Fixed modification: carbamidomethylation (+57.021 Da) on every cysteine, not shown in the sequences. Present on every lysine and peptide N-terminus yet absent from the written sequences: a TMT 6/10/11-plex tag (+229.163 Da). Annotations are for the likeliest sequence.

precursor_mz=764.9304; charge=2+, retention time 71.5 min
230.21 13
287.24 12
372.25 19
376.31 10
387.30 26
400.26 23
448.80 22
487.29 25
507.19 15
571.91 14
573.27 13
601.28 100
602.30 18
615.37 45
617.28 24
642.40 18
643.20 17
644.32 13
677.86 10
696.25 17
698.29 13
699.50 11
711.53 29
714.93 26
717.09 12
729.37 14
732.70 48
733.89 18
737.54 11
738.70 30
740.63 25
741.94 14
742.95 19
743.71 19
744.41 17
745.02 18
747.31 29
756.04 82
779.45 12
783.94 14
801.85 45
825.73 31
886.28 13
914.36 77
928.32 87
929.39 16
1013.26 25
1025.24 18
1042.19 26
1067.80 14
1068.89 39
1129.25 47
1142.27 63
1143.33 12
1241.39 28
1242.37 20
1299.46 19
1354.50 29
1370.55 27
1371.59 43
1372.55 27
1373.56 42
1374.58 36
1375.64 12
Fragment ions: y3 +VLR (387.30) | y5 +VE (615.37) | y6 +E (744.41) | y8 +PS (928.32) | y9 +N (1042.19) | y10 +S (1129.25) | b1 +G (287.24) | b2 +L (400.26) | b3 +S (487.29) | b4 +N (601.28) | b5 +P (698.29) | b7 +SE (914.36) | b8 +V (1013.26) | b9 +E (1142.27) | b10 +V (1241.39) | b11 +L (1354.50) | y9-NH3 (1025.24) | a4 (573.27) | prec-H2O++ (756.04) | b4 isotope (602.30) | y8 isotope (929.39) | b9 isotope (1143.33)
Hits:
  GLSNPSEVEVLR 0.99
Bonds covered: 11 of 11 | Protein: Retinoic acid receptor RXR-beta (RXRB, P28702) | Location: 453-464 | Order not fixed by the main ion series: none

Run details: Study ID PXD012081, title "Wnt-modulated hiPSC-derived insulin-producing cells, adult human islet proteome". This sample is of Homo sapiens origin. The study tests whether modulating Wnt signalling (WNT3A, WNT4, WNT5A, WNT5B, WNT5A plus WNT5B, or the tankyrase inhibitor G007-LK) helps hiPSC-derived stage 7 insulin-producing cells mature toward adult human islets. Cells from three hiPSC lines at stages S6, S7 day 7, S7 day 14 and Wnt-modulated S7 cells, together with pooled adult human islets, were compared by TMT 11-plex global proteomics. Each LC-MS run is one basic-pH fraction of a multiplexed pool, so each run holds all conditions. Recorded for this sample: run type: fraction series; material: hiPSC-derived pancreatic endocrine cells and adult pancreatic islets (mixed in TMT pool); extract: basic pH reversed-phase peptide fraction. Enzyme used for proteolysis: trypsin. MS2 spectra: CID, acquired on Orbitrap Fusion. Low-resolution MS/MS; allow 0.5 m/z on fragment masses.